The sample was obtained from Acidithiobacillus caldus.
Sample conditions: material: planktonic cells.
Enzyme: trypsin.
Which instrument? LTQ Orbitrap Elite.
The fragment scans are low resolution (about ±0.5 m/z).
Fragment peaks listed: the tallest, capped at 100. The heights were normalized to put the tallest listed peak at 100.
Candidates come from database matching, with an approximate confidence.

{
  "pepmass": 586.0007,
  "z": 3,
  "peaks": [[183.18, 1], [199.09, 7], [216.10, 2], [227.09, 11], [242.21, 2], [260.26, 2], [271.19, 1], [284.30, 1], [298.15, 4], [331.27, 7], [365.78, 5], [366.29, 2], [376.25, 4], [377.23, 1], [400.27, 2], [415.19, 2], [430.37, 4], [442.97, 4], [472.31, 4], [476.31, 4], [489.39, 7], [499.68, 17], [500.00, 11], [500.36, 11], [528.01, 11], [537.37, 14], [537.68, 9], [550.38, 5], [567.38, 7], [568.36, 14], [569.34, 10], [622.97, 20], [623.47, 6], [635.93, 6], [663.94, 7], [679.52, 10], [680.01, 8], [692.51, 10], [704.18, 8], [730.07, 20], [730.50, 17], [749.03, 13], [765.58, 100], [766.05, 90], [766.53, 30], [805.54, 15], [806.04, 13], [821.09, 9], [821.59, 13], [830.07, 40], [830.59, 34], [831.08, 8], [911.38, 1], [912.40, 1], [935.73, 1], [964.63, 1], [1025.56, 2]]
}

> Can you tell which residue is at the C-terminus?
Lysine, i.e. K.

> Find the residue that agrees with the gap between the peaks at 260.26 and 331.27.
The peaks are 71.01 apart, matching alanine (A) with residue mass 71.04.

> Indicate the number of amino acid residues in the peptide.
Residues: 16.

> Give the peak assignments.
y2 260.26
y3 331.27
y4 430.37
y5 567.38
y11++ 622.97
y12++ 679.52
y13++ 730.07
y14++ 765.58
y15++ 830.07
b2 227.09
b3 298.15
b12++ 663.94
b14++ 749.03
b14+++ 499.68
b15++ 805.54
b15+++ 537.37
y5-NH3 550.38
y15-H2O++ 821.09
a2 199.09

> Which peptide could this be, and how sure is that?
#1 PEATLAAIREHHVAIK | very high, 99%

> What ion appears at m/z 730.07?
m/z 730.07: y13++, the last 13 residues (TLAAIREHHVAIK), charge 2+.